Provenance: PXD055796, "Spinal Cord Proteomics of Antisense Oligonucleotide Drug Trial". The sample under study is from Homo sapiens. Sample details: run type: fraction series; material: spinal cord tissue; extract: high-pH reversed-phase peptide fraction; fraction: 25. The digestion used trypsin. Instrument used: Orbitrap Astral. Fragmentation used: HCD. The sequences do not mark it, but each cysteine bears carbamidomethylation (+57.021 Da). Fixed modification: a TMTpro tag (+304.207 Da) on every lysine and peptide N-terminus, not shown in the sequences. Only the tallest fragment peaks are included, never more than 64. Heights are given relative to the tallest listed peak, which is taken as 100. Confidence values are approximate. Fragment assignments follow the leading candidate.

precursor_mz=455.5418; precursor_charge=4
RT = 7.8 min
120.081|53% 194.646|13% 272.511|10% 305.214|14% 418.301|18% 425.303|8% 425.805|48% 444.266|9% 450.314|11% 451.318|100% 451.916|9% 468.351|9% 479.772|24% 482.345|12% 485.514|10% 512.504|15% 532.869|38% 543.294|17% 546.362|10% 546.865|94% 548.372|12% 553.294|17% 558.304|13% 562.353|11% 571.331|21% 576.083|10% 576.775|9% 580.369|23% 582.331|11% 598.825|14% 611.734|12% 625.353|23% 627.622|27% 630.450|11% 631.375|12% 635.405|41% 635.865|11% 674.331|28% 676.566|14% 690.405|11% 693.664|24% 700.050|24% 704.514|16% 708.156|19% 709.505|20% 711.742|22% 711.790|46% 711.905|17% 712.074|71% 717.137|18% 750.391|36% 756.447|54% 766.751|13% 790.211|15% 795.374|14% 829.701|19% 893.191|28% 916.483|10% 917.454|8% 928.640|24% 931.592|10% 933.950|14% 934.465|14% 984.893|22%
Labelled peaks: 451.318 (y1) | 580.369 (y2) | 418.301 (b1) | 425.805 (b2(2+)) | 482.345 (b3(2+)) | 546.865 (b4(2+)) | 562.353 (y2-18) | 120.081 (immonium F) | 305.214 (intact tag)
Peptide: IKLEFEK
Confidence in the match: very high, 99%
Chemical formula: C67[13C]21H146N12[15N]6O21 | Calculated mass: 1818.1437 Da | Intensity explained: 26% | Source protein: Adenylate cyclase type 2 (ADCY2, Q08462) | Species: Homo sapiens | Observed mass: 1818.138 Da | Stretches of unproven order: none